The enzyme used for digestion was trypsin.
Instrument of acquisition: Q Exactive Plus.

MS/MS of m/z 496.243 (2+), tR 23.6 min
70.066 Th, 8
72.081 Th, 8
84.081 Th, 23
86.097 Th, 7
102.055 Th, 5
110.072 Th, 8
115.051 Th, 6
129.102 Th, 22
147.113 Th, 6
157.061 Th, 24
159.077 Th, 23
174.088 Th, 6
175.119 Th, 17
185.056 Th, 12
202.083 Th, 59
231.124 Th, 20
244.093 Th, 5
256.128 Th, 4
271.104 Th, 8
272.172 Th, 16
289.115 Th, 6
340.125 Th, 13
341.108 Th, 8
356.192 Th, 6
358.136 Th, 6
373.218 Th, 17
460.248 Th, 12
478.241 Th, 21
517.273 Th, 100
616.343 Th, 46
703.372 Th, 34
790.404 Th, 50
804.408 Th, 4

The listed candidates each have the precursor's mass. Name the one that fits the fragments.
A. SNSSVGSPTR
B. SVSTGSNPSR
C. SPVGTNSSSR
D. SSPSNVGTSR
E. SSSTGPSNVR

A, i.e. SNSSVGSPTR.

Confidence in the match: very high, 99%
Matched peaks: 70.066 immonium P | 72.081 immonium V | 174.088 a2 | 175.119 y1 | 185.056 b2-NH3 | 202.083 b2 | 271.104 b3-H2O | 289.115 b3 | 356.192 y3-NH3 | 358.136 b4-H2O | 373.218 y3 | 460.248 y4 | 517.273 y5 | 616.343 y6 | 703.372 y7 | 790.404 y8